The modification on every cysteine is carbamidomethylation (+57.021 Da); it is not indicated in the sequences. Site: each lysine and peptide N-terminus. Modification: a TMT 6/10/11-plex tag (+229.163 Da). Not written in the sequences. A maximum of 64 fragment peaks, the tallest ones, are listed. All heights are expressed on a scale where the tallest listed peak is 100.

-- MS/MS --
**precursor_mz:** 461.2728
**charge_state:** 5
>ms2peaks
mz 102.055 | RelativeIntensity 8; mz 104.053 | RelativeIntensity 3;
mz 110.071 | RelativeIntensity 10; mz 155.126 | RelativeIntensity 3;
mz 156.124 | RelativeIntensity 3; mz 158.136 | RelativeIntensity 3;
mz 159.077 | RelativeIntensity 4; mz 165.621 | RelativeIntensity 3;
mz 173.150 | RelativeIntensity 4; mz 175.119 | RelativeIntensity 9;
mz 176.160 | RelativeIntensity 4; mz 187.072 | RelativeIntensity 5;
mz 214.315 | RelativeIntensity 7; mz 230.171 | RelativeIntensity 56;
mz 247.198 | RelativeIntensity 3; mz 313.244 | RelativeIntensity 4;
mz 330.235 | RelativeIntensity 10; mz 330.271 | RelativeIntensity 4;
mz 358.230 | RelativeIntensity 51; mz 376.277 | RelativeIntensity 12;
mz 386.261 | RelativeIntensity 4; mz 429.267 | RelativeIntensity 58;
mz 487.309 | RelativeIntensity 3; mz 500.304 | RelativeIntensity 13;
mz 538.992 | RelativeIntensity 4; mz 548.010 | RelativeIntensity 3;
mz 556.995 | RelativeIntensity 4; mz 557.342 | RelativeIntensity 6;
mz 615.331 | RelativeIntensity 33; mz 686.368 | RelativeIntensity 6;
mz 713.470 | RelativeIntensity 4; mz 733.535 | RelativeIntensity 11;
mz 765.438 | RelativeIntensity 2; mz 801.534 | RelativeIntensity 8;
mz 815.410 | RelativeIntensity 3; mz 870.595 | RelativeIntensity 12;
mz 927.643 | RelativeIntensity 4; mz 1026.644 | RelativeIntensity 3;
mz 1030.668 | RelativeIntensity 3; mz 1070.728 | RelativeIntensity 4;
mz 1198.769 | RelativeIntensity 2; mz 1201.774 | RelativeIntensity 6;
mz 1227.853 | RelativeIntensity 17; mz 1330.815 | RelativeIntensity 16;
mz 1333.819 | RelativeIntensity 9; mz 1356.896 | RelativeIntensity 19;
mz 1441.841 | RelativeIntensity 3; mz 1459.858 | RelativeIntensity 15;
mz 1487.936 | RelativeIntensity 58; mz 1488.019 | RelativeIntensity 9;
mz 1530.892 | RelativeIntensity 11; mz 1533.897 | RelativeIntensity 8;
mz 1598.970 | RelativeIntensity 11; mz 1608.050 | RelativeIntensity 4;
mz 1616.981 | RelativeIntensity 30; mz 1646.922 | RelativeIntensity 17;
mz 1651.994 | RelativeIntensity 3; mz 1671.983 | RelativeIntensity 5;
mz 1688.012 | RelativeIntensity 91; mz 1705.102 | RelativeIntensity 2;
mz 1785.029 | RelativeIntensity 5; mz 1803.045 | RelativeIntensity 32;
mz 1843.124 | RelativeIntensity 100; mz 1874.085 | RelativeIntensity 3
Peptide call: QAADAEMEKHKK (99%)
Mods: only the fixed ones | Theoretical neutral mass: 2301.3286 Da | Error: -0.4 ppm | Bonds covered: 11 of 11 | Protein: Plectin (PLEC, Q15149) | Position in protein: 2298-2309 | Taxon: Homo sapiens | Precursor neutral mass: 2301.328 Da
Marked peaks:
  376.28 y1
  733.54 y2
  870.60 y3
  1227.85 y4
  1356.90 y5
  1487.94 y6
  1616.98 y7
  1688.01 y8
  1803.05 y9
  1874.09 y10
  358.23 b1
  429.27 b2
  500.30 b3
  615.33 b4
  686.37 b5
  815.41 b6
  1598.97 y7-H2O
  1785.03 y9-H2O
  330.24 a1
  159.08 internal AD-CO
  187.07 internal AD
  487.31 internal EK
  102.06 immonium E
  104.05 immonium M
  110.07 immonium H
  230.17 tag ion

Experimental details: Derived from Homo sapiens. The sample: strain: iPSC line with NKX2-1 GFP and SFTPC tdTomato reporters; material: iPSC-derived alveolar epithelial type 2 cells; genotype: doxycycline-inducible KRAS G12D in AAVS1; extract: whole proteome; tmt mix: doxycycline vs vehicle. The protein sample was treated with trypsin for digestion. Instrument = Q Exactive HF-X. The software merged each recognised isotope cluster into one peak at charge 1.